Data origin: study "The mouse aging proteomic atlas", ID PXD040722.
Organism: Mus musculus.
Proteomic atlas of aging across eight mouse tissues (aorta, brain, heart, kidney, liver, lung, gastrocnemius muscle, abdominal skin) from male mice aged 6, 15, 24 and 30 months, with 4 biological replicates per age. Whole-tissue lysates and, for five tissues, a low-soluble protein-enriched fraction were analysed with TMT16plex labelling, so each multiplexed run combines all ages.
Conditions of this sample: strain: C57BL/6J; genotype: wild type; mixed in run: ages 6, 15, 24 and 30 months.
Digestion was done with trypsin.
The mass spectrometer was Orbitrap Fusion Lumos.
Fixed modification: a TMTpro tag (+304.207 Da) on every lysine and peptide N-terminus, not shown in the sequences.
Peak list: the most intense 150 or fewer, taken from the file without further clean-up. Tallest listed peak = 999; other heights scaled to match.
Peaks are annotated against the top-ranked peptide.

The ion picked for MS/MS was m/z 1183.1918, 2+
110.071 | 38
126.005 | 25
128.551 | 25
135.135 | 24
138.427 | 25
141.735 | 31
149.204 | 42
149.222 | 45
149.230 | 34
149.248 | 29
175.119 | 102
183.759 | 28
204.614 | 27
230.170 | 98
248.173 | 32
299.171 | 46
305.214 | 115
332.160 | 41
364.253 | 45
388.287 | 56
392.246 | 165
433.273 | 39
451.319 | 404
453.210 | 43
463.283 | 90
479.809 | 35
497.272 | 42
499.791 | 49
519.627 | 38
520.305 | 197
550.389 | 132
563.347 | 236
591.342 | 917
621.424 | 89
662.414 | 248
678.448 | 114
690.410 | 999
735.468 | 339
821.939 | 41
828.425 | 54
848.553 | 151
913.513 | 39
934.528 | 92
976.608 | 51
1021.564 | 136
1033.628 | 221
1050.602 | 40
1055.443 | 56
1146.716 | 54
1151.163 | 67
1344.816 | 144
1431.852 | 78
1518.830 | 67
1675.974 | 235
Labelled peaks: 299.171 = LGQ internal, 305.214 = tag ion, 332.160 = PFS internal, 364.253 = a(1), 392.246 = b(1), 451.319 = y(1), 463.283 = b(2), 497.272 = PTLGQ internal, 520.305 = b(3), 550.389 = y(2), 563.347 = a(4), 591.342 = b(4), 621.424 = y(3), 662.414 = a(5), 678.448 = y(4), 690.410 = b(5), 735.468 = y(5), 848.553 = y(6), 934.528 = b(7), 976.608 = y(7), 1021.564 = b(8), 1033.628 = y(8), 1146.716 = y(9), 1344.816 = y(11), 1431.852 = y(12), 1675.974 = y(14)
Interpretation: SAGAVPFSPTLGQIGGAVK
ID confidence: confident, 99%
Modifications: only the fixed ones | Elemental formula: C95[13C]14H179N23[15N]4O30 | Monoisotopic mass: 2364.3662 Da | Matched intensity: 81% | Cleavages seen: 16 of 18 | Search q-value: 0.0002 | Source protein: Phosphatidylinositol 4-phosphate 3-kinase C2 domain-containing subunit alpha (Pik3c2a, Q61194) | Protein's organism: Mus musculus | Order taken from the database: P6-F7, P9-T10